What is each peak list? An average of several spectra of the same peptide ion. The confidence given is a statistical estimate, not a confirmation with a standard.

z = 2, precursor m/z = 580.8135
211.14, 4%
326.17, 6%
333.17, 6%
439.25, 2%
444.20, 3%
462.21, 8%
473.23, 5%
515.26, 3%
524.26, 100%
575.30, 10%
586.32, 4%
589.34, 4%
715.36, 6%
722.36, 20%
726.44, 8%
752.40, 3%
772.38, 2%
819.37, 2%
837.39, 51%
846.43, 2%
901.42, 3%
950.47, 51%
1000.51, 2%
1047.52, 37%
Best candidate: IPLDFLEGEK
Reliability: 0.99
Elemental formula: C54H85N11O17 | Monoisotopic mass: 1159.6125 Da | Matched intensity: 93%
Labelled peaks: y3 (333.17) | y4 (462.21) | y5 (575.30) | y6 (722.36) | y7 (837.39) | y8 (950.47) | y9 (1047.52) | y9++ (524.26) | b2 (211.14) | b4 (439.25) | b5 (586.32) | y4-H2O (444.20) | y7-H2O (819.37) | y9-H2O++ (515.26) | int. PLD (326.17) | int. PLDF (473.23) | int. PLDFLE (715.36)

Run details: The biological material was derived from Zea mays. Precursors were fragmented using CID.